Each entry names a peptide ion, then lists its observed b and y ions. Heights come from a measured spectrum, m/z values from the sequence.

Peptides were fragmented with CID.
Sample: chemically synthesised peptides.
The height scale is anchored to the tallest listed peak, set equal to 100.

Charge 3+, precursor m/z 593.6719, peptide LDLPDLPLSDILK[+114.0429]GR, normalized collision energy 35
x = 229.118; height = 3; annotation = b2
x = 232.140; height = 2; annotation = y2
x = 342.202; height = 6; annotation = b3
x = 474.278; height = 5; annotation = y3
x = 556.825; height = 7; annotation = y9++
x = 587.362; height = 3; annotation = y4
x = 613.367; height = 3; annotation = y10++
x = 667.366; height = 2; annotation = b6
x = 670.880; height = 5; annotation = y11++
x = 719.407; height = 100; annotation = y12++
x = 774.438; height = 1; annotation = b13++
x = 775.949; height = 31; annotation = y13++
x = 833.462; height = 3; annotation = y14++
x = 1079.562; height = 1; annotation = b10

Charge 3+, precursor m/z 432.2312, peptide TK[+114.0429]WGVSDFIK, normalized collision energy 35
x = 147.113; height = 3; annotation = y1
x = 172.600; height = 3; annotation = b2++
x = 204.136; height = 1; annotation = y3++
x = 260.197; height = 3; annotation = y2
x = 261.650; height = 4; annotation = y4++
x = 265.640; height = 8; annotation = b3++
x = 294.150; height = 6; annotation = b4++
x = 305.166; height = 51; annotation = y5++
x = 344.193; height = 81; annotation = b2
x = 354.700; height = 12; annotation = y6++
x = 383.211; height = 6; annotation = y7++
x = 387.201; height = 8; annotation = b6++
x = 407.265; height = 13; annotation = y3
x = 444.714; height = 3; annotation = b7++
x = 476.250; height = 37; annotation = y8++
x = 518.248; height = 5; annotation = b8++
x = 522.292; height = 15; annotation = y4
x = 530.272; height = 8; annotation = b3
x = 574.790; height = 6; annotation = b9++
x = 587.294; height = 11; annotation = b4
x = 597.319; height = 3; annotation = y9++
x = 609.324; height = 100; annotation = y5
x = 686.362; height = 19; annotation = b5
x = 708.393; height = 6; annotation = y6
x = 765.414; height = 5; annotation = y7

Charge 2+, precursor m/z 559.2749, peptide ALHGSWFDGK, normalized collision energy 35
x = 204.134; height = 9; annotation = y2
x = 319.161; height = 2; annotation = y3
x = 322.187; height = 9; annotation = b3
x = 379.209; height = 2; annotation = b4
x = 466.230; height = 5; annotation = y4
x = 467.214; height = 100; annotation = y8++
x = 523.756; height = 4; annotation = y9++
x = 652.309; height = 4; annotation = y5
x = 739.341; height = 5; annotation = y6
x = 796.362; height = 33; annotation = y7
x = 799.389; height = 2; annotation = b7
x = 914.416; height = 16; annotation = b8
x = 933.421; height = 6; annotation = y8
x = 971.437; height = 1; annotation = b9

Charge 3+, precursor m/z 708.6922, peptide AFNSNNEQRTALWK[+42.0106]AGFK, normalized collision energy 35
x = 219.113; height = 2; annotation = b2
x = 294.181; height = 4; annotation = y2
x = 333.156; height = 2; annotation = b3
x = 351.203; height = 7; annotation = y3
x = 389.716; height = 6; annotation = y6++
x = 420.188; height = 2; annotation = b4
x = 422.240; height = 12; annotation = y4
x = 446.258; height = 9; annotation = y7++
x = 531.242; height = 2; annotation = b9++
x = 534.231; height = 1; annotation = b5
x = 581.765; height = 6; annotation = b10++
x = 592.345; height = 19; annotation = y5
x = 610.351; height = 6; annotation = y10++
x = 617.284; height = 19; annotation = b11++
x = 648.274; height = 2; annotation = b6
x = 673.826; height = 20; annotation = b12++
x = 674.380; height = 29; annotation = y11++
x = 738.902; height = 5; annotation = y12++
x = 766.866; height = 6; annotation = b13++
x = 777.316; height = 2; annotation = b7
x = 778.425; height = 43; annotation = y6
x = 795.923; height = 6; annotation = y13++
x = 851.918; height = 17; annotation = b14++
x = 852.944; height = 22; annotation = y14++
x = 887.437; height = 20; annotation = b15++
x = 891.509; height = 44; annotation = y7
x = 896.460; height = 37; annotation = y15++
x = 905.375; height = 1; annotation = b8
x = 915.948; height = 20; annotation = b16++
x = 953.482; height = 100; annotation = y16++
x = 962.546; height = 5; annotation = y8
x = 989.482; height = 21; annotation = b17++
x = 1063.594; height = 2; annotation = y9
x = 1233.561; height = 3; annotation = b11
x = 1346.645; height = 3; annotation = b12
x = 1347.753; height = 1; annotation = y11

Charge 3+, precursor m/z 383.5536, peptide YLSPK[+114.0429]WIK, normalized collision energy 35
x = 147.113; height = 9; annotation = y1
x = 260.197; height = 6; annotation = y2
x = 277.155; height = 32; annotation = b2
x = 344.711; height = 3; annotation = y4++
x = 352.192; height = 5; annotation = b5++
x = 393.237; height = 19; annotation = y5++
x = 436.753; height = 100; annotation = y6++
x = 445.232; height = 3; annotation = b6++
x = 446.276; height = 11; annotation = y3
x = 493.295; height = 14; annotation = y7++
x = 501.774; height = 2; annotation = b7++
x = 688.414; height = 1; annotation = y4
x = 889.457; height = 1; annotation = b6

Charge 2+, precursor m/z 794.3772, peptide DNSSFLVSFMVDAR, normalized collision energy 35
x = 246.156; height = 9; annotation = y2
x = 361.183; height = 13; annotation = y3
x = 404.141; height = 2; annotation = b4
x = 413.200; height = 1; annotation = y7++
x = 460.251; height = 15; annotation = y4
x = 519.276; height = 3; annotation = y9++
x = 551.210; height = 5; annotation = b5
x = 591.292; height = 26; annotation = y5
x = 636.326; height = 5; annotation = y11++
x = 664.294; height = 16; annotation = b6
x = 679.842; height = 5; annotation = y12++
x = 738.360; height = 38; annotation = y6
x = 763.362; height = 51; annotation = b7
x = 825.392; height = 100; annotation = y7
x = 850.394; height = 11; annotation = b8
x = 924.461; height = 38; annotation = y8
x = 997.463; height = 8; annotation = b9
x = 1037.545; height = 33; annotation = y9
x = 1128.503; height = 10; annotation = b10
x = 1184.613; height = 9; annotation = y10
x = 1227.571; height = 14; annotation = b11
x = 1271.645; height = 4; annotation = y11
x = 1342.598; height = 5; annotation = b12
x = 1358.677; height = 3; annotation = y12
x = 1413.635; height = 4; annotation = b13

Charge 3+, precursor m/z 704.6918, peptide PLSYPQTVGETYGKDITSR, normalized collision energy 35
x = 211.144; height = 3; annotation = b2
x = 298.176; height = 6; annotation = b3
x = 461.239; height = 5; annotation = b4
x = 476.283; height = 4; annotation = y4
x = 520.772; height = 2; annotation = y9++
x = 591.310; height = 4; annotation = y5
x = 613.804; height = 4; annotation = y11++
x = 663.338; height = 1; annotation = y12++
x = 686.351; height = 1; annotation = b6
x = 713.862; height = 2; annotation = y13++
x = 719.405; height = 1; annotation = y6
x = 776.426; height = 4; annotation = y7
x = 777.892; height = 2; annotation = y14++
x = 818.896; height = 3; annotation = b15++
x = 826.418; height = 73; annotation = y15++
x = 907.950; height = 17; annotation = y16++
x = 939.489; height = 2; annotation = y8
x = 943.488; height = 3; annotation = b9
x = 951.466; height = 100; annotation = y17++
x = 1008.008; height = 4; annotation = y18++
x = 1226.601; height = 1; annotation = y11

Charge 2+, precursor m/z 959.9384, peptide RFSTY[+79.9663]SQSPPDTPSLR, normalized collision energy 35
x = 304.177; height = 10; annotation = b2
x = 391.209; height = 2; annotation = b3
x = 472.288; height = 12; annotation = y4
x = 573.336; height = 90; annotation = y5
x = 688.362; height = 2; annotation = y6
x = 735.286; height = 2; annotation = b5
x = 785.415; height = 5; annotation = y7
x = 822.318; height = 3; annotation = b6
x = 882.468; height = 52; annotation = y8
x = 950.377; height = 50; annotation = b7
x = 969.500; height = 7; annotation = y9
x = 1037.409; height = 15; annotation = b8
x = 1097.559; height = 2; annotation = y10
x = 1134.462; height = 3; annotation = b9
x = 1184.591; height = 3; annotation = y11
x = 1231.514; height = 1; annotation = b10
x = 1346.541; height = 100; annotation = b11
x = 1427.620; height = 1; annotation = y12
x = 1447.589; height = 8; annotation = b12
x = 1528.668; height = 4; annotation = y13
x = 1615.700; height = 11; annotation = y14
x = 1744.758; height = 2; annotation = b15
x = 1762.768; height = 1; annotation = y15